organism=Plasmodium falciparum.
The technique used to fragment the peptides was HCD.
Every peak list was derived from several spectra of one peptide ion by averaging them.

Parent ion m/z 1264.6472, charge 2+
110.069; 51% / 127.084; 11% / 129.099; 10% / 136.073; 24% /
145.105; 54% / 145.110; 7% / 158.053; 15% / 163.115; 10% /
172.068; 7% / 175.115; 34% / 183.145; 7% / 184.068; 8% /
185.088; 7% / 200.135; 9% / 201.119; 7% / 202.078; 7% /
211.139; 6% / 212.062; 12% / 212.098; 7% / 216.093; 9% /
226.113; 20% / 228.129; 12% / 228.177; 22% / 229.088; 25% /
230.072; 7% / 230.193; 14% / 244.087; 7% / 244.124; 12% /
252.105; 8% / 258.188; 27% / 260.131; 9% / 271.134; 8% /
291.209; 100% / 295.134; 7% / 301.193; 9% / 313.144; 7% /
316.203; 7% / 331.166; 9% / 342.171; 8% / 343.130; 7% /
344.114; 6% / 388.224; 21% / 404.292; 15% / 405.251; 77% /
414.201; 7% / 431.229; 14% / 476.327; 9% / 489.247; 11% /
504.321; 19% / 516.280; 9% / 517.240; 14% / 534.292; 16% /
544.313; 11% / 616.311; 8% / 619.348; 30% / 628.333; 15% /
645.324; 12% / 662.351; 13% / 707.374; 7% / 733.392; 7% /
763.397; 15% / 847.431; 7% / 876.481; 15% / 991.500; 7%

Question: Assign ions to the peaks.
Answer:
291.209  y1
534.292  y3
662.351  y4
763.397  y5
876.481  y6
991.500  y7
258.188  b1
405.251  b2
504.321  b3
619.348  b4
733.392  b5
847.431  b6
388.224  y2-NH3
516.280  y3-H2O
645.324  y4-NH3
230.193  a1
476.327  a3
200.135  internal LN-CO
202.078  internal DN-CO
216.093  internal NT
228.129  internal LN
229.088  internal NN
230.072  internal DN
244.087  internal EN
342.171  internal LNN
344.114  internal DNN
145.105  cleaved tag

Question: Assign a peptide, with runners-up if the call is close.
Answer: (itraq4)-LFVDNNTTLNNFDLTQENK(itraq4)
Est. probability: 99%
Next best: none